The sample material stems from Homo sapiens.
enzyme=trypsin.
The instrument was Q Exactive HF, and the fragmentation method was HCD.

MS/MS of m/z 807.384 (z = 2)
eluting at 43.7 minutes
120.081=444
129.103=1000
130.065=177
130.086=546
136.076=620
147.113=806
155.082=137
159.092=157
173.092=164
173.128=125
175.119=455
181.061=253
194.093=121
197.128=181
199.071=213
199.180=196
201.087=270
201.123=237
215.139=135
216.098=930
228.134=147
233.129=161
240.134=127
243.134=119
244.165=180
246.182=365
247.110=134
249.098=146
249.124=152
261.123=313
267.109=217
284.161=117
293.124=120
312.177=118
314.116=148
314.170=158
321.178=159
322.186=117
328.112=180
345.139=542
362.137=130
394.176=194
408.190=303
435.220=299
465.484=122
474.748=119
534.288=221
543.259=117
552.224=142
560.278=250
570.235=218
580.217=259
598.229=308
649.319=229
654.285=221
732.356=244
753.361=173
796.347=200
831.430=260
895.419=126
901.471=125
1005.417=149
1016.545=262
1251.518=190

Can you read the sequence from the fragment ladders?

The precursor appears at m/z 807.384 with charge 2+; its neutral mass is 1612.753 Da.

y ladder from the C-terminus, baseline water + proton = 19.018:
y1 147.113: +128.095 = K
y3 321.178: +174.065 = a gap that fits A + C, or S + S (order open)
y4 435.220: +114.042 = N
y5 534.288: +99.068 = V
y6 649.319: +115.031 = D
y7 796.347: +147.028 = M(+15.99)
y8 895.419: +99.072 = V
Last y ion to MH+: 718.34 = a gap that this step does not resolve

Series: b; read from: N-terminus; start: a proton (1.007):
b2 216.098: +215.091 = a gap that fits N + T, or Q + S (order open)
b3 345.139: +129.041 = E

Across the two ladders, b 345.139 to the complement of y 895.419: 374.21 = a gap that this step does not resolve

Putting the steps together: {215.091}E{374.21}VM[+15.9949]DVN{174.065}K. This is not a full sequence.

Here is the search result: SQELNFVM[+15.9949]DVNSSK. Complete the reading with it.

SQ weighs 215.091, for the gap of 215.091.
LNF weighs 374.195, for the gap of 374.21.
SS weighs 174.064, for the gap of 174.065.
Calculated mass 1612.740 Da; observed 1612.753 Da.

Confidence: fairly confident, 90%
Peak identities:
mz,ion
129.103,y(1)-H2O
216.098,b(2)
147.113,y(1)
130.086,y(1)-NH3
345.139,b(3)
120.081,immonium F
435.220,y(4)
732.356,y(7)-CH4SO
649.319,y(6)
534.288,y(5)
199.071,b(2)-NH3
796.347,y(7)
328.112,b(3)-NH3
321.178,y(3)
362.137,int. VM[+15.9949]D
895.419,y(8)